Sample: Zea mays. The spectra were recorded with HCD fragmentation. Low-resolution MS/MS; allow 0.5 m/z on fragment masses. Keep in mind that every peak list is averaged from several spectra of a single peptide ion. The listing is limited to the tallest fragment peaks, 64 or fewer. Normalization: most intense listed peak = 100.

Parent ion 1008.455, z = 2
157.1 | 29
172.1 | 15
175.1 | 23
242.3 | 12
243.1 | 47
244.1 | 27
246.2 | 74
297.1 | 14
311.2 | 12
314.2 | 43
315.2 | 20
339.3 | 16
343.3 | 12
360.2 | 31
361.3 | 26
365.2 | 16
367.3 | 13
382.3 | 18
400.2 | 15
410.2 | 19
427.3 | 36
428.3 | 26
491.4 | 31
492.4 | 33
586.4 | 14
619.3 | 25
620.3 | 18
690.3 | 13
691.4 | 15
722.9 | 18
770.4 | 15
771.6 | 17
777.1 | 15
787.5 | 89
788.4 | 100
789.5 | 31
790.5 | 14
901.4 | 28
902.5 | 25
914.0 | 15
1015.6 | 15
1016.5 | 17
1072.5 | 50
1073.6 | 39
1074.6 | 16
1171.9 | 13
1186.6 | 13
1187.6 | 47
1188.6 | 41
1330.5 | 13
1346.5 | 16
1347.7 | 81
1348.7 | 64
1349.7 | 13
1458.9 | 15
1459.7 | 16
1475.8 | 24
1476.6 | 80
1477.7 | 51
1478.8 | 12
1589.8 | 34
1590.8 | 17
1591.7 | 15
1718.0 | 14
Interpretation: AINGALEC[+57.0215]N[+0.9840]GNNPAQMNAR (0.55); or AINGALEC[+57.0215]NGN[+0.9840]NPAQMNAR (0.15); or AINGALEC[+57.0215]NGNNPAQMN[+0.9840]AR (0.10); or AINGALEC[+57.0215]NGNN[+0.9840]PAQMNAR (0.10)
Protein: Endochitinase A (CHIA, P29022) | Organism: Zea mays
Peak identities for the first candidate: a2 or y1-H2O = 157.1 | y1 = 175.1 | y2 = 246.2 | b4-NH3 = 339.3 | y3 = 360.2 | b5-NH3 = 410.2 | b5 = 427.3 | y4 = 491.4 | y5 = 619.3 | y6 = 690.3 | y7-NH3 = 770.4 | y7 = 787.5 | y8 = 901.4 | y9 = 1015.6 | y10 = 1072.5 | y10 iso1 = 1073.6 | y11 = 1187.6 | y11 iso1 = 1188.6 | y12-NH3 = 1330.5 | y12 = 1347.7 | y12 iso1 = 1348.7 | y13-NH3 = 1459.7 | y13 = 1476.6 | y13 iso1 = 1477.7 | y14 = 1589.8 | y14 iso1 = 1590.8